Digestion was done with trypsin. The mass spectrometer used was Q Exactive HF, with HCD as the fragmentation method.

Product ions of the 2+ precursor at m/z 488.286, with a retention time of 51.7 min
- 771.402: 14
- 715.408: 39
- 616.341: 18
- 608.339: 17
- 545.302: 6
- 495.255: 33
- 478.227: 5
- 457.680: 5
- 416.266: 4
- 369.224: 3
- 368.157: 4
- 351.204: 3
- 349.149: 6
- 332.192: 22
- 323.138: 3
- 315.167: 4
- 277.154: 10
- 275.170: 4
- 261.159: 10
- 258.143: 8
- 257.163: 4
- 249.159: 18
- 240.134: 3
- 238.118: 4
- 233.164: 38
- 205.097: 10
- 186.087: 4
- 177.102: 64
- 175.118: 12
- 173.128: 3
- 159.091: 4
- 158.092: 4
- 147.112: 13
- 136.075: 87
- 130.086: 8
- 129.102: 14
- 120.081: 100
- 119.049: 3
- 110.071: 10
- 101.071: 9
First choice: FIVAEQLR
Estimated probability: 40%
Other possibilities: FLVAEQLR [40%]; IFVAELQR [15%]
Neutral mass: 974.557 Da
Peak assignments for the leading candidate:
ion	m/z
imm. F	120.081
y6	715.408
a2	233.164
y5	616.341
y1	175.118
b2	261.159
imm. Q	101.071
y4	545.302
y1-NH3	158.092